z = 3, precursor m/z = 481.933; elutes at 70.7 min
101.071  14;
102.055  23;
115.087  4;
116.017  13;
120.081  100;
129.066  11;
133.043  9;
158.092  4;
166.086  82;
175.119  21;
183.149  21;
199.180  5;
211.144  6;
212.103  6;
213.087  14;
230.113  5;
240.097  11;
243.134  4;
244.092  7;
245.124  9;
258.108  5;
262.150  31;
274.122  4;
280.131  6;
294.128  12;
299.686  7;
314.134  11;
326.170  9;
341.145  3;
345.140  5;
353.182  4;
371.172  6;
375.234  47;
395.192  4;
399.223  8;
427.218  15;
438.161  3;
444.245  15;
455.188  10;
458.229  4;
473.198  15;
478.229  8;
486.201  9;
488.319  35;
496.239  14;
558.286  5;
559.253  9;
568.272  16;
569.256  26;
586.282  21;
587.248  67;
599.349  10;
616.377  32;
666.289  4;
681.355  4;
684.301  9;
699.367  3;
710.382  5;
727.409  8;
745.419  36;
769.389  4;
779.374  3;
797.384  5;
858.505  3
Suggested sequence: QTENLLEQLISR (99%)
Elemental formula: C61H106N18O22
Intensity explained: 47%
Cleavages seen: 9 of 11
Source protein: BPI fold containing family A member 2 (BPIFA2, A0A452ELD7)
Taxon: Capra hircus
Stretches of unproven order: Q1-T2, E3-N4
Fragment matches: y(1) +R at 175.119; y(2) +S at 262.150; y(3) +I at 375.234; y(4) +L at 488.319; y(5) +Q at 616.377; y(6) +E at 745.419; y(7) +L at 858.505; b(2) +QT at 230.113; b(4) +EN at 473.198; b(5) +L at 586.282; b(6) +L at 699.367; y(1)-NH3 at 158.092; y(2)-NH3 at 245.124; y(5)-NH3 at 599.349; y(5)-H2O(2+) at 299.686; y(6)-H2O at 727.409; b(2)-H2O at 212.103; b(2)-NH3 at 213.087; b(3)-H2O at 341.145; b(4)-H2O at 455.188; b(5)-H2O at 568.272; b(5)-NH3 at 569.256; b(6)-H2O at 681.355; a(1) at 101.071; a(5) at 558.286; EQ-H2O internal at 240.097; LE internal at 243.134; EN internal at 244.092; EQ internal at 258.108; TEN internal at 345.140; Imm-E at 102.055

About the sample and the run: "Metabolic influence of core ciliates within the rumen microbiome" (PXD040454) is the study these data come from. Origin (species): Capra hircus. Sample conditions: material: rumen fluid. Digested with trypsin. The data come from Q Exactive HF.